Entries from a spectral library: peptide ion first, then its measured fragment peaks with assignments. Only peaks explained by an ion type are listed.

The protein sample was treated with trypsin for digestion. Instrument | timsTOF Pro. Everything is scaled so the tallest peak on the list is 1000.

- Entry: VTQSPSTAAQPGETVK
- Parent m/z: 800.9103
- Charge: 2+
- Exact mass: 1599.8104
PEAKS
1600.81 410 p; 1501.74 110 y15; 1400.69 205 y14; 1272.64 233 y13; 1254.62 19 y13-H2O;
1185.61 1000 y12; 1167.59 15 y12-H2O; 1088.55 40 y11; 1001.52 60 y10; 971.48 82 b10;
954.46 20 b10-NH3; 900.47 153 y9; 843.41 34 b9; 829.44 174 y8; 825.40 42 b9-H2O;
772.39 11 b8; 758.40 111 y7; 751.37 61 y15 2+; 742.87 69 y15-NH3 2+; 741.38 119 y7-NH3;
691.85 150 y14-H2O 2+; 636.82 58 y13 2+; 630.34 566 y6; 612.33 48 y6-H2O; 600.29 11 b6;
556.27 23 int PSTAAQ; 535.77 12 y11-H2O 2+; 484.24 14 int PGETV; 476.27 11 y4; 416.21 124 b4;
399.19 31 b4-NH3; 398.20 35 b4-H2O; 388.22 18 a4; 329.18 29 b3; 317.14 17 int TQS;
311.17 49 b3-H2O; 299.13 16 int TQS-H2O; 288.12 13 int GET
Estimated probability: 0.99

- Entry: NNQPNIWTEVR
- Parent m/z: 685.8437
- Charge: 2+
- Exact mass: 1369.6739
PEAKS
1370.68 68 p; 1142.59 56 y9; 1014.53 1000 y8; 917.48 113 y7; 803.43 64 y6;
785.42 24 y6-H2O; 741.35 21 int PNIWTE; 690.36 376 y5; 672.34 26 y5-H2O; 568.25 33 b5;
562.79 108 y9-H2O 2+; 507.77 38 y8 2+; 504.28 87 y4; 403.23 41 y3; 357.15 88 b3;
340.12 32 b3-NH3; 274.19 26 y2; 229.09 37 b2
Estimated probability: 0.99

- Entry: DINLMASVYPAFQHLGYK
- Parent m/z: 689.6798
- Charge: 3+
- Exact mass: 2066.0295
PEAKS
1224.62 119 y10 isotope; 1223.62 85 y10; 1060.56 1000 y9; 963.50 144 y8; 892.46 137 y7;
862.96 26 y15 2+; 797.90 33 y14-NH3 2+; 745.39 62 y6; 740.89 21 y13 2+; 728.38 25 y6-NH3;
727.35 70 b7-H2O; 705.37 61 y12 2+; 694.36 113 int PAFQHL; 658.31 31 b6; 617.34 48 y5;
612.81 65 y10 2+ isotope; 612.31 44 y10 2+; 587.28 21 b5; 581.28 110 int PAFQH; 480.28 63 y4;
456.25 105 b4; 446.74 21 y7 2+; 413.19 21 int FQH; 389.19 21 int MASV; 367.20 50 y3;
347.17 23 int AFQ; 343.16 203 b3; 263.14 25 int VY; 258.15 23 int ASV; 201.12 71 a2
Estimated probability: 0.99